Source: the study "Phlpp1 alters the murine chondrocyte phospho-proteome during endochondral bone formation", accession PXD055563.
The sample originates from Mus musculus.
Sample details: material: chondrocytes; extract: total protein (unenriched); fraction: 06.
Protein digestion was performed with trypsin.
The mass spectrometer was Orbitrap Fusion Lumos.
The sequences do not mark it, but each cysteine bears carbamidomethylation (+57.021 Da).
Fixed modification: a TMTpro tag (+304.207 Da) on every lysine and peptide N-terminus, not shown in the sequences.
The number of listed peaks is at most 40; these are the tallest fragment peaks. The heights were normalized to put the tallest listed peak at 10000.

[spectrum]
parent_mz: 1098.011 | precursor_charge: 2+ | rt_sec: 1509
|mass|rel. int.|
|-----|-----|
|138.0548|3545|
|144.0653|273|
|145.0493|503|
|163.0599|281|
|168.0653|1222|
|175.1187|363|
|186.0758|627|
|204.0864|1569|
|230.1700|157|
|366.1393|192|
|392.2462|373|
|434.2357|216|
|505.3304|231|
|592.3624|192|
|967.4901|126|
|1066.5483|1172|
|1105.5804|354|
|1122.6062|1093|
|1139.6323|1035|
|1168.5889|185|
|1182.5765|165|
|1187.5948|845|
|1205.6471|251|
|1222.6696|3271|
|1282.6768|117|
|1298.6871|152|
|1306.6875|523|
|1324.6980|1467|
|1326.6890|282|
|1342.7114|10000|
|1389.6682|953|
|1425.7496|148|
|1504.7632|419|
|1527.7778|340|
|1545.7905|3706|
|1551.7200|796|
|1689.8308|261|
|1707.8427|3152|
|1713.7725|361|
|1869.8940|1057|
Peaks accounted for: 138.0548: ox HexNAc fragment | 144.0653: ox HexNAc fragment | 168.0653: ox HexNAc-2H2O | 175.1187: y1 | 186.0758: ox HexNAc-H2O | 204.0864: ox HexNAc | 366.1393: ox HexHexNAc | 392.2462: b1 | 434.2357: y4 | 505.3304: b2 | 592.3624: b3 | 1139.6323: Y0 | 1342.7114: Y1 | 1545.7905: Y2 | 1707.8427: Y3 | 1869.8940: Y4
Proposed peptides:
#1 SLSN[+1054.3700]STAR isolated at M+1, 90%
Modifications: an N-glycan of composition HexNAc2Hex4 on N4
Formula: C80[13C]7H149N15[15N]2O47
Calculated mass: 2192.9967 Da
Matched intensity: 66%
Cleavages seen: 5 of 7
Protein match: Serpin H1 (Serpinh1, P19324)
Protein positions: 116-123
Precursor neutral mass: 2194.007 Da (M+1 peak)
Stretches of unproven order: S5-A7